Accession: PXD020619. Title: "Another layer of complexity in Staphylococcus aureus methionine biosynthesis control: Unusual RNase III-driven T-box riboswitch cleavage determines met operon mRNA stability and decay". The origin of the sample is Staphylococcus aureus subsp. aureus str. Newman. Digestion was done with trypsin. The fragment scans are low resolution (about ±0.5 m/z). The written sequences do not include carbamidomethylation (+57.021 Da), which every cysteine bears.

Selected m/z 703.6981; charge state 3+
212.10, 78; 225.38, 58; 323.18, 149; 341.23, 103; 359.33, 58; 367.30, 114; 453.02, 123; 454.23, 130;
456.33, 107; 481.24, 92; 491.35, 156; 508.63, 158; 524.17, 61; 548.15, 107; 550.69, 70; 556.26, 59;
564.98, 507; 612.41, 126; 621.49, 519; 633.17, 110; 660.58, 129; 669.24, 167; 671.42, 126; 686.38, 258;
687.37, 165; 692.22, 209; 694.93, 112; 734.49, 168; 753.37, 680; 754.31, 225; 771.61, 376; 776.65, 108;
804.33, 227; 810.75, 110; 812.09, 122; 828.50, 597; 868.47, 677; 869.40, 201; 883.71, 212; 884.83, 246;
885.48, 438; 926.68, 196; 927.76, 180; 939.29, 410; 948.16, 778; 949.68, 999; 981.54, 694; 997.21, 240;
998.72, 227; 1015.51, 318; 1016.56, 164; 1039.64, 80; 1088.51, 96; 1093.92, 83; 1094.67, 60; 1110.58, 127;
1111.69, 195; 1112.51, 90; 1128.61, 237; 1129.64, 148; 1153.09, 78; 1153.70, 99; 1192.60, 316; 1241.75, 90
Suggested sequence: TIEDNLSELILDGNQIEGK[Label:13C(6)15N(2)] [secure, 99%]
Chemical formula: C83[13C]6H149N21[15N]2O35 | Theoretical neutral mass: 2108.0728 Da | Error: -0.2 ppm | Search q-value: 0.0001 | Species: Staphylococcus aureus | Order not shown by the fragments: T1-I2, D4-L6, S7-L9, G13-Q15, G18-K19
Fragment annotation:
- 212.10: y2
- 323.18: y3-18
- 341.23: y3
- 454.23: y4
- 491.35: y9^2
- 508.63: b9^2
- 548.15: y10^2
- 556.26: b5-17
- 564.98: b10^2
- 612.41: b11-18^2
- 621.49: b11^2
- 669.24: y12^2 or b6-17
- 686.38: b6
- 753.37: y7
- 754.31: y7 M+1
- 828.50: b15^2
- 868.47: y8
- 869.40: y8 M+1
- 883.71: y16^2
- 948.16: y17^2
- 949.68: b17^2
- 981.54: y9
- 1015.51: b9
- 1016.56: b9 M+1
- 1094.67: y10
- 1110.58: b10-18
- 1128.61: b10
- 1129.64: b10 M+1
- 1241.75: b11